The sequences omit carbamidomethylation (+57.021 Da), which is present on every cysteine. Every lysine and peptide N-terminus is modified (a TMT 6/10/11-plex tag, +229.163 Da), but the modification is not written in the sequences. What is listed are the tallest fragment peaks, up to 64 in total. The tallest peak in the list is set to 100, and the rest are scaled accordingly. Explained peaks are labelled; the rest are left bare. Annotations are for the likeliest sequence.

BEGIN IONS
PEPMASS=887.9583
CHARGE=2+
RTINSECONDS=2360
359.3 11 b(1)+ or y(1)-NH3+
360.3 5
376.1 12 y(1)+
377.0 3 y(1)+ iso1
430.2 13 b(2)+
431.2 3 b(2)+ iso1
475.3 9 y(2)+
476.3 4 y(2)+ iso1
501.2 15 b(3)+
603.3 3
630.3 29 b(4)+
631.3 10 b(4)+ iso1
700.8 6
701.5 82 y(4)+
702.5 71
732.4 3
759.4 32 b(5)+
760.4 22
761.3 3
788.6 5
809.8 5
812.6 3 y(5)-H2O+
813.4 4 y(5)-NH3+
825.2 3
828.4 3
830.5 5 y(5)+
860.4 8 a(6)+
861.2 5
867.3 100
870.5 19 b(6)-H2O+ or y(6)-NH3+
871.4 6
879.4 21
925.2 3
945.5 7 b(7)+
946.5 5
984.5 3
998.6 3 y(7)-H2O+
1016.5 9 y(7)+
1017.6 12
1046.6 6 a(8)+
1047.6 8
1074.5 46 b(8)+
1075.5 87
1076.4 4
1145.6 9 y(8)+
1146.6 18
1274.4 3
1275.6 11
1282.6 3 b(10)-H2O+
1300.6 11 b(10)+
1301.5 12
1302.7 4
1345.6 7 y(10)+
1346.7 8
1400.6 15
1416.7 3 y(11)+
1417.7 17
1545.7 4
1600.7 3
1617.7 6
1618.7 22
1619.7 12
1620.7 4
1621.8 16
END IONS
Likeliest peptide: EAAEEEGEPEVK
Assignment confidence: 0.99
Elemental formula: C70[13C]8H125N15[15N]2O29
Theoretical neutral mass: 1773.9038 Da
Error: -1.0 ppm
Matched intensity: 40%
Backbone bonds with an ion: 9 of 11
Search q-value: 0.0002
Protein match: Tyrosyl-DNA phosphodiesterase 2 (TDP2, O95551)
Position in protein: 12-23
Species: Homo sapiens
Observed mass: 1773.902 Da
Order not fixed by the main ion series: E6-G7, P9-E10

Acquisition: The sample derives from Homo sapiens. Digestion: trypsin. For these measurements the instrument was Orbitrap Fusion Lumos and fragmentation was done by CID. Fragment masses are of low resolution, good to about 0.5 m/z.